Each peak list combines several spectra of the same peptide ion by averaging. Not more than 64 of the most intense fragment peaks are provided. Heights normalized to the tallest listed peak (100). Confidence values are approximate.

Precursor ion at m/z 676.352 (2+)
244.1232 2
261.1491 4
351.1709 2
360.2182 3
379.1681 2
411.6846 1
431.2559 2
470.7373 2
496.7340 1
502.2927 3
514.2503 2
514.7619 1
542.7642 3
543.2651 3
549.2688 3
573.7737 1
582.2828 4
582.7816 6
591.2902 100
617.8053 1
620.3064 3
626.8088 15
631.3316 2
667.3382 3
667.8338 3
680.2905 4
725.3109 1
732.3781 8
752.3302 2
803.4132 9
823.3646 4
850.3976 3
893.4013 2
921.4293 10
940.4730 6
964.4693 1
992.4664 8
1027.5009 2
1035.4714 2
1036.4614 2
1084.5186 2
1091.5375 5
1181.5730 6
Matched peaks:
y2 +NK 261.1491
y3 +V 360.2182
y4 +A 431.2559
y5 +A 502.2927
y6 +E 631.3316
y7 +T 732.3781
y8 +A 803.4132
y9 +H 940.4730
y9^2+ 470.7373
y10 +S 1027.5009
y10^2+ 514.2503
y11 +G 1084.5186
y11^2+ 542.7642
y12 +P 1181.5730
y12^2+ 591.2902
y13^2+ +A 626.8088
b6 549.2688
b7 +A 620.3064
b9 +TE 850.3976
b10 +A 921.4293
b11 +A 992.4664
b11^2+ 496.7340
b12 +V 1091.5375
y2-NH3 244.1232
y12-H2O^2+ 582.2828
y12-NH3^2+ 582.7816
y13-H2O^2+ 617.8053
a11 964.4693
precursor-H2O^2+ 667.3382
precursor-NH3^2+ 667.8338
int(PGSH) 379.1681
y11^2+ M+1 543.2651
Potential peptides: {"VAPGSHATEAAVNK": 0.99}
Share of listed intensity explained: 91% | Backbone bonds with an ion: 12 of 13

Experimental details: The biological source of the sample is Zea mays. Note that fragmentation was by CID.